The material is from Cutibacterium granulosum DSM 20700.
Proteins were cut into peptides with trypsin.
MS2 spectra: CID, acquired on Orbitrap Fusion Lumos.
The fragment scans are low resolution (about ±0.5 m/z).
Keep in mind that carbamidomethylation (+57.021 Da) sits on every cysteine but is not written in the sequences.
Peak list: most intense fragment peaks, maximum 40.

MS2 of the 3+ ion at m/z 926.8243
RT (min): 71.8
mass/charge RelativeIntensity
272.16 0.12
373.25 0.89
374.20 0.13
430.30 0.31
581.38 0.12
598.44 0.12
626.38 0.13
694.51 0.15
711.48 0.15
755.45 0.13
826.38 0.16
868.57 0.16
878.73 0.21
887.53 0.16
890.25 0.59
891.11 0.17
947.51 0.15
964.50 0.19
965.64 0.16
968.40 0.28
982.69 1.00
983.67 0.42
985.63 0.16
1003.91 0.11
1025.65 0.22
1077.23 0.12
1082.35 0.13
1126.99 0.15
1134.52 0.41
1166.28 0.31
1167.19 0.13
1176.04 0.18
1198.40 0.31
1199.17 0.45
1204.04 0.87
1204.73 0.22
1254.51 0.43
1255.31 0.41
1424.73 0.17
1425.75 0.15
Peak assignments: 373.25 is y(3) +TPR, 430.30 is y(4) +G, 985.63 is y(9), 598.44 is b(6), 711.48 is b(7) +I, 826.38 is b(8) +D, 982.69 is b(10) +GV, 1003.91 is b(21)^2, 1204.04 is b(25)^2, 626.38 is y(6)-18, 868.57 is y(8)-18, 1025.65 is y(21)-18^2, 581.38 is b(6)-17, 694.51 is b(7)-17, 964.50 is b(10)-18, 1166.28 is b(24)-18^2, 272.16 is y(2) or b(3), 1254.51 is y(25)^2 or b(26)^2, 374.20 is y(3) iso1, 983.67 is b(10) iso1
First choice: TLGNIVIDGVPAGGEDEGVVIETIGTPR, high
Monoisotopic mass: 2777.4447 Da
Precursor mass error: +2.3 ppm
From protein: Serine--tRNA ligase (serS, A0A9X5R0N1)
Protein positions: 101-128
Protein's organism: Cutibacterium granulosum
Order not shown by the fragments: T1-V6, G9-V10, P11-V19, V20-I21, E22-I24, T26-R28